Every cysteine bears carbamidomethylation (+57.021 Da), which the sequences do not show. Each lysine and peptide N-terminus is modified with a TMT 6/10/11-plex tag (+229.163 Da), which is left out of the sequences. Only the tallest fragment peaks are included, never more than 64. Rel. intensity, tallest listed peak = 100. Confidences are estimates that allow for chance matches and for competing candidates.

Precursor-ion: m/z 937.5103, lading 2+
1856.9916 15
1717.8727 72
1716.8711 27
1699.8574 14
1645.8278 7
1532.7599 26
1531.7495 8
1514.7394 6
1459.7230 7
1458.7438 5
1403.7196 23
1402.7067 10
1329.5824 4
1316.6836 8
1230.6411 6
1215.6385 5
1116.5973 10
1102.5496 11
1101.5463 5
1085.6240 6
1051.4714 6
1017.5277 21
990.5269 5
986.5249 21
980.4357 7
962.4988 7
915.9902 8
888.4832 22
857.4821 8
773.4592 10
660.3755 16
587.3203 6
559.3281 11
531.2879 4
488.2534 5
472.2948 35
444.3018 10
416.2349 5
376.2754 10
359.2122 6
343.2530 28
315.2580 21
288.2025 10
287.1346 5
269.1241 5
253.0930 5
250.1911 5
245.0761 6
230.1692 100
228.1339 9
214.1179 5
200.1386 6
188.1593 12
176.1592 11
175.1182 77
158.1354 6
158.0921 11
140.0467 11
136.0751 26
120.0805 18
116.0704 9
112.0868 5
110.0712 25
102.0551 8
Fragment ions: {"y1": 175.1182, "y4": 531.2879, "y7": 857.4821, "y8": 986.5249, "y9": 1101.5463, "y12": 1402.7067, "y13": 1531.7495, "b1": 343.2530, "b2": 472.2948, "b3": 559.3281, "b4": 660.3755, "b5": 773.4592, "b6": 888.4832, "b7": 1017.5277, "b8": 1116.5973, "b9": 1230.6411, "y1-17": 158.0921, "y2-17": 287.1346, "y13-17": 1514.7394, "a1": 315.2580, "a2": 444.3018, "imm E": 102.0551, "imm R-17": 112.0868, "cleaved tag": 230.1692}
Proposed sequence: LESTLDEVNLNLER
Match confidence: very strong
Precursor error: +3.5 ppm; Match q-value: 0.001; Precursor neutral mass: 1873.006 Da

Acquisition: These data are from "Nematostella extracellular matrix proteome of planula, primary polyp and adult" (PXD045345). Organism(s): Nematostella vectensis. The sample: material: decellularized mesoglea (extracellular matrix). The digesting enzyme was trypsin. The instrument was Q Exactive.